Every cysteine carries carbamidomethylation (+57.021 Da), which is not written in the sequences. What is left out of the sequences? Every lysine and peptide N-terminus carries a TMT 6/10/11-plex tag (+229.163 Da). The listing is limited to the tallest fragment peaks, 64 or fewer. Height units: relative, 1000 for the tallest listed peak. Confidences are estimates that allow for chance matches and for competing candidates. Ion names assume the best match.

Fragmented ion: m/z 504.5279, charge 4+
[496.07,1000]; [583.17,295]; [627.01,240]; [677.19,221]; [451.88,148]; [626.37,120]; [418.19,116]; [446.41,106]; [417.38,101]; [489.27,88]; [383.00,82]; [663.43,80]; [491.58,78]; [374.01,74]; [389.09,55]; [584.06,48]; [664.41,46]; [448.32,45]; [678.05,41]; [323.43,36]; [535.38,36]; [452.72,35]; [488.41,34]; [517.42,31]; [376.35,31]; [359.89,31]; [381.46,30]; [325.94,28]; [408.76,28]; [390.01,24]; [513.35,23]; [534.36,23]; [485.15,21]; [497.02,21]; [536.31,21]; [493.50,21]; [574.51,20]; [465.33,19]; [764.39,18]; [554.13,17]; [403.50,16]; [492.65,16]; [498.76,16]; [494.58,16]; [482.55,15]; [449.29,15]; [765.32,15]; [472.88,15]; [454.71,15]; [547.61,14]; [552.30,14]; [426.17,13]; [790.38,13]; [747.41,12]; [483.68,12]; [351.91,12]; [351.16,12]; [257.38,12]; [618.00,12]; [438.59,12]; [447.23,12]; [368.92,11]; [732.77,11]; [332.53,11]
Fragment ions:
376.35	y1
383.00	b5^2
417.38	b6-H2O^2
418.19	y8^3
446.41	y5^2
448.32	b2
449.29	b2 13C
451.88	y9^3
513.35	y2
535.38	b3
583.17	y7^2
626.37	y8^2
663.43	b4
664.41	b4 13C
677.19	y9^2
Plausible peptides:
1. AFSQTSCLIQHHK (confidence 99%)
Modifications: only the fixed ones; Molecular formula: C83[13C]8H145N23[15N]2O24S; Theoretical neutral mass: 2014.0824 Da; Precursor error: +0.0 ppm; Matched intensity: 38%; Cleavages seen: 8 of 12; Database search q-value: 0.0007; From protein: Zinc finger protein 655 (ZNF655, Q8N720); Species: Homo sapiens

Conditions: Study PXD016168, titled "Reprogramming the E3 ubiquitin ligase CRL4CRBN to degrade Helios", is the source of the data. Species of origin: Homo sapiens. Sample details: run type: fraction series; strain: Jurkat; material: cells; health: T-cell acute lymphoblastic leukemia cell line; time: 4 hours; tmt channels: vehicle (DMSO) x3, ALV1 1 µM, ALV2 1 µM; fraction: 24. Protease used: trypsin. Setup: Orbitrap Fusion Lumos, CID. Expect fragment mass errors of up to 0.5 m/z.